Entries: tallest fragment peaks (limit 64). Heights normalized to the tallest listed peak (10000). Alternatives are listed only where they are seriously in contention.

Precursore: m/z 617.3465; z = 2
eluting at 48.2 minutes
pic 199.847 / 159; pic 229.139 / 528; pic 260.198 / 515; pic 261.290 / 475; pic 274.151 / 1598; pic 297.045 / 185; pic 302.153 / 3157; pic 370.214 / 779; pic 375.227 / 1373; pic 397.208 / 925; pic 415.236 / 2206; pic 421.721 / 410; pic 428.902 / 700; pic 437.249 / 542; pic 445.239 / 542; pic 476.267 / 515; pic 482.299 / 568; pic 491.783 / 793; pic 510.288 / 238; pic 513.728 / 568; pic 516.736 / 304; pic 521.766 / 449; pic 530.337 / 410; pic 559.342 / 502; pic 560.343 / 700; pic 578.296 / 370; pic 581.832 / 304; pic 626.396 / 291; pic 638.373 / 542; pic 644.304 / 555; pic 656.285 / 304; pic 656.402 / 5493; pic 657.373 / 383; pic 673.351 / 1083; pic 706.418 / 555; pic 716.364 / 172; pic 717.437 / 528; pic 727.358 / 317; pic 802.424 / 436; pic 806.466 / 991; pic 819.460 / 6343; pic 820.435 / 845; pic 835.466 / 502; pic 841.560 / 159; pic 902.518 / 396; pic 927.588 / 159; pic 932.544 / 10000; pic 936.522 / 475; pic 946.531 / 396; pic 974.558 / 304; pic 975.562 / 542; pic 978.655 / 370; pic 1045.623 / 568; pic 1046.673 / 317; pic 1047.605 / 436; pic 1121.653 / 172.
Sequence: [Carbamidomethyl]-MILYPAIDLK
Confidence in the match: moderate
Not ruled out: M[Carbamidomethyl]ILYPAIDLK (very low)
These differ only in where the modification sits.
Neutral mass: 1232.678 Da
Identified fragments under the best match: 260.198 [y2+], 302.153 [b2+], 375.227 [y3+], 397.208 [PAID internal], 415.236 [b3+], 510.288 [PAIDL internal], 559.342 [y5+], 578.296 [b4+], 656.402 [y6+], 802.424 [y7-NH3+], 819.460 [y7+], 932.544 [y8+], 1045.623 [y9+]

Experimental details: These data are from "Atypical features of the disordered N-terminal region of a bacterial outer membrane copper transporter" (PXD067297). organism=Caulobacter vibrioides NA1000. Sample conditions: strain: NA1000; medium: PYE. Proteolytic enzyme: trypsin. Acquired on timsTOF Pro.